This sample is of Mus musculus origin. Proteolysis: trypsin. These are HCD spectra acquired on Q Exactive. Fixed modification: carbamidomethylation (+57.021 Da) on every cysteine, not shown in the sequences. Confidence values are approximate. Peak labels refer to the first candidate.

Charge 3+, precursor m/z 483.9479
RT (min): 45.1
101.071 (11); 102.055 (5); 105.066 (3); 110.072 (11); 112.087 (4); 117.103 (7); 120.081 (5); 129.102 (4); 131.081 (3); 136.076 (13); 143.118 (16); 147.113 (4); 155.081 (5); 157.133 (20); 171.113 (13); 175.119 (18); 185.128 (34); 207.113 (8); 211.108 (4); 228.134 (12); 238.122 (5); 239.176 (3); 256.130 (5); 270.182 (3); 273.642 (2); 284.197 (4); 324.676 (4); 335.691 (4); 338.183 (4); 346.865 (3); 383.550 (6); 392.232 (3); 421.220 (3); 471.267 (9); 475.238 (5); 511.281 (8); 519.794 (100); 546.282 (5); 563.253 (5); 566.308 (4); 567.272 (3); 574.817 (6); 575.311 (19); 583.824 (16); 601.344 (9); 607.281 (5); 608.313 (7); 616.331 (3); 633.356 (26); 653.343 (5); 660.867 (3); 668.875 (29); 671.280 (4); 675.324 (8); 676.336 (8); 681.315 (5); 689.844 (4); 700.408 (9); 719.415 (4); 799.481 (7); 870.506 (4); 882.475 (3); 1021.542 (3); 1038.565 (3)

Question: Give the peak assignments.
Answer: 175.119 is y1 +R, 335.691 is y6++, 392.232 is y7++ +L, 471.267 is y9++ +GT, 519.794 is y10++ +P, 583.824 is y11++ +Q, 633.356 is y12++ +V, 668.875 is y13++ +A, 185.128 is b2 +IA, 284.197 is b3 +V, 653.343 is y6-NH3, 511.281 is y10-NH3++, 574.817 is y11-H2O++, 575.311 is y11-NH3++, 157.133 is a2, 143.118 is int AV-CO, 155.081 is int PG, 171.113 is int AV, 228.134 is int VQ, 256.130 is int PGT, 101.071 is immonium Q, 112.087 is immonium R-NH3

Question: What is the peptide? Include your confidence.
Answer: IAVQPGTLGPQGRR
Match confidence: 99%
Apparently also in the isolation window: AYGRDIVEAHYR, 3+, precursor 483.91. Ions: 338.183 is y2, 475.238 is y3, 546.282 is y4, 563.253 is b5, 675.324 is y5